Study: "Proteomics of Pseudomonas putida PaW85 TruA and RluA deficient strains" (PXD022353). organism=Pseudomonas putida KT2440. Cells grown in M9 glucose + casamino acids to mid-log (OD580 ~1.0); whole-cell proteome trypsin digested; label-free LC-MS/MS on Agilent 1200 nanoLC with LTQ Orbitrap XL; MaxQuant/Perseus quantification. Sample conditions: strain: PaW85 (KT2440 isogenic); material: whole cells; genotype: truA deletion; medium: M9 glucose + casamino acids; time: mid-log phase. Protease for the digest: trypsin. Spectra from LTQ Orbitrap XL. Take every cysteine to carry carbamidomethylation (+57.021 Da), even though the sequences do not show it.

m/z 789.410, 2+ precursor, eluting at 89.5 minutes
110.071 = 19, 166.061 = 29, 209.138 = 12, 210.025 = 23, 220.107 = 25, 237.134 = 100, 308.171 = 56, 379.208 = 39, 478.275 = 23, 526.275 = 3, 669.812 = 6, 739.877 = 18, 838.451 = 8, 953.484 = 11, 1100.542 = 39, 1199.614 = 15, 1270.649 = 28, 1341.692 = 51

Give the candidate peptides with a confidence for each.
VHAAVFDAIQNQHK 0.99

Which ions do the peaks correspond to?
  110.071 Imm-H
  209.138 a2
  237.134 b2
  308.171 b3
  379.208 b4
  478.275 b5
  526.275 y4
  739.877 y13++
  838.451 y7
  953.484 y8
  1100.542 y9
  1199.614 y10
  1270.649 y11
  1341.692 y12

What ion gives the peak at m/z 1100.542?
Ion y9 is the peak at m/z 1100.542: the last 9 residues (FDAIQNQHK), charge 1+.

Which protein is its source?
Thiol:disulfide interchange protein (dsbA, Q88RK2), residues 110 to 123.

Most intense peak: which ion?
The peak at m/z 237.134 comes from b2, that is, the first 2 residues (VH), charge 1+.

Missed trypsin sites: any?
Count: 0.